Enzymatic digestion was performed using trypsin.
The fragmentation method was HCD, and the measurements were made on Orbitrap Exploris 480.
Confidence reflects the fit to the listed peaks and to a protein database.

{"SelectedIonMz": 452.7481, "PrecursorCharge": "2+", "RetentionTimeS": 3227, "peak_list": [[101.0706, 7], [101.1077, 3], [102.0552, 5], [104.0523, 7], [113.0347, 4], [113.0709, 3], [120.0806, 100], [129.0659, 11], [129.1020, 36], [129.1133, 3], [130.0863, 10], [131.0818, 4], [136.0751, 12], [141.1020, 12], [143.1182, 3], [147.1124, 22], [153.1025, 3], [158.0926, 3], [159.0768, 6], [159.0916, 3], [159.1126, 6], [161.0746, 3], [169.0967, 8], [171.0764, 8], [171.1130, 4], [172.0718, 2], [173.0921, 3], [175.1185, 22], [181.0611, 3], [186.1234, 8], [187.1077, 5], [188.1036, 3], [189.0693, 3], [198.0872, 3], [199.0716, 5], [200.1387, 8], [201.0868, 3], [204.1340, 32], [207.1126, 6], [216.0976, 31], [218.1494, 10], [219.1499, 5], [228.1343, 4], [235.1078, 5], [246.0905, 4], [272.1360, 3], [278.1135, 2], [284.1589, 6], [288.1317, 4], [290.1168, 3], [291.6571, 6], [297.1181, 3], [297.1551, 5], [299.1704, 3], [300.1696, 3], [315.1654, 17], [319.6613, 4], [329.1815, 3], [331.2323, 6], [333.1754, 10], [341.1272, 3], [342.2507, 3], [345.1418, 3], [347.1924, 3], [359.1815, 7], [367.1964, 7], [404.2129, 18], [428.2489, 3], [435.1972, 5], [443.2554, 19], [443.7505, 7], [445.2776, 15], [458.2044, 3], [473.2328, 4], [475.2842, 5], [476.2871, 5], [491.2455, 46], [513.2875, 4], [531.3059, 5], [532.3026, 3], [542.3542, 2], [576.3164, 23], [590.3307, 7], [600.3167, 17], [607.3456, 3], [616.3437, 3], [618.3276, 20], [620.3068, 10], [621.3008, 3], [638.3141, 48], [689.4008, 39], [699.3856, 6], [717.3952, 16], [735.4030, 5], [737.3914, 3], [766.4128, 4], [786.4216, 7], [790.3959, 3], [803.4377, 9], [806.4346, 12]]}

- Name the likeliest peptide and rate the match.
  TNLMNLAK, confident, 99%

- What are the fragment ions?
  y(6)+ at 689.40, y(1)-H2O+ at 129.10, b(2)+ at 216.10, y(5)+ at 576.32, y(1)+ at 147.11, y(4)+ at 445.28, y(2)+ at 218.15, y(1)-NH3+ at 130.09, y(7)+ at 803.44, y(2)-H2O+ at 200.14, y(7)-NH3+ at 786.42, Imm-M at 104.05, y(3)+ at 331.23, b(2)-NH3+ at 199.07, b(2)-H2O+ at 198.09, NLA internal at 299.17, b(3)+ at 329.18, y(4)-NH3+ at 428.25, a(2)+ at 188.10, Imm-K at 101.11
Probable second peptide in the scan: KIGMTSVFSAEGK [z=3] - y(2)+ at 204.13, y(3)+ at 333.18, y(4)+ at 404.21, y(5)+ at 491.25, b(6)+ at 618.33, y(6)+ at 638.31, b(7)+ at 717.40